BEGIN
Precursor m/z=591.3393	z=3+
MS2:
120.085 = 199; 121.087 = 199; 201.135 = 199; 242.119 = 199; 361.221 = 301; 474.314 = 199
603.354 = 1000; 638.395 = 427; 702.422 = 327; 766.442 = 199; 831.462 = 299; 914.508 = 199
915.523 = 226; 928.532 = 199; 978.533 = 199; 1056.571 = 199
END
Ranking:
1. GVPGSAVLLFEVELVSR	90%
Calculated monoisotopic mass: 1770.9880 Da | Explained intensity: 51% | Bonds covered: 6 of 16 | Taxon: Homo sapiens | Order not shown by the fragments: G1-L9, V15-R17
Ion assignments: 361.22 -> y3+, 474.31 -> y4+, 603.35 -> y5+, 702.42 -> y6+, 831.46 -> y7+, 978.53 -> y8+

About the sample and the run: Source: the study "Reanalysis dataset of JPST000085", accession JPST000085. Source organism: Homo sapiens. Recorded for this sample: strain: 585A1 induced pluripotent stem cell line; material: cells. Peptides were produced with trypsin as the protease. The experiment used TripleTOF 5600 as its mass spectrometer.